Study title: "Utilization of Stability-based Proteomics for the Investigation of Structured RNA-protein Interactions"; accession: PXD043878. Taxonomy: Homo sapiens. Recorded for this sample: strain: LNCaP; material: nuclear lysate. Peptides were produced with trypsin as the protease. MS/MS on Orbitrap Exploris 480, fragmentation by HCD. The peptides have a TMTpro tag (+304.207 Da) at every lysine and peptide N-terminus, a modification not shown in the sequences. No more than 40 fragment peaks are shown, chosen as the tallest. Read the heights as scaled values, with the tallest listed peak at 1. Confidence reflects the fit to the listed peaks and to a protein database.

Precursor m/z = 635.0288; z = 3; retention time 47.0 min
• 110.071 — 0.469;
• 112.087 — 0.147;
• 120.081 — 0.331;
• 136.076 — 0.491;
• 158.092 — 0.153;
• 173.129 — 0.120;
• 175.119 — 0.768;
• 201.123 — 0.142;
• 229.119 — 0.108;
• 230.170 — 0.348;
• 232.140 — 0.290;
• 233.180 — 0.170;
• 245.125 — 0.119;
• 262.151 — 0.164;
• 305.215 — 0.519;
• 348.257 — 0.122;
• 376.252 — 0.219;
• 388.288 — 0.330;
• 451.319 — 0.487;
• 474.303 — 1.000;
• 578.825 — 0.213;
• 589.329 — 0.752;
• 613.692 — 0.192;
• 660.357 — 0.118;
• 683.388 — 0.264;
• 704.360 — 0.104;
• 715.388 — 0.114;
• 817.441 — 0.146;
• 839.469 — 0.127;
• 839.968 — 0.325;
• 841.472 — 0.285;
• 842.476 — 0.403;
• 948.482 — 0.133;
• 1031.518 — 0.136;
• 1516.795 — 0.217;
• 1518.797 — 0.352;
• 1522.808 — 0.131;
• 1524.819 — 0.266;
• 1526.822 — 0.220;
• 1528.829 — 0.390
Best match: AKM[Oxidation]MLDDIVSR
Reliability: probable
Runners-up: AKMM[Oxidation]LDDIVSR, outside chance
Same sequence; the site is what is uncertain.
Modifications: oxidation on M3; Formula: C69[13C]14H145N17[15N]4O24S2; Precursor error: +4.3 ppm; Bonds covered: 8 of 10; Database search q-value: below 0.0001; Protein match: Far upstream element-binding protein 2 (KHSRP, Q92945); Residues: 204-214; Protein's organism: Homo sapiens; Measured neutral mass: 1902.065 Da
Peak identities for the leading candidate: imm R-NH3 = 112.087, y1-NH3 = 158.092, y1 = 175.119, y2-NH3 = 245.125, y2 = 262.151, intact tag = 305.215, a1 = 348.257, b1 = 376.252, y4 = 474.303, y5 = 589.329, precursor-CH4SO 3+ = 613.692, y6 = 704.360, b7 2+ = 715.388, y7 = 817.441, y8 = 948.482, y9-CH4SO = 1031.518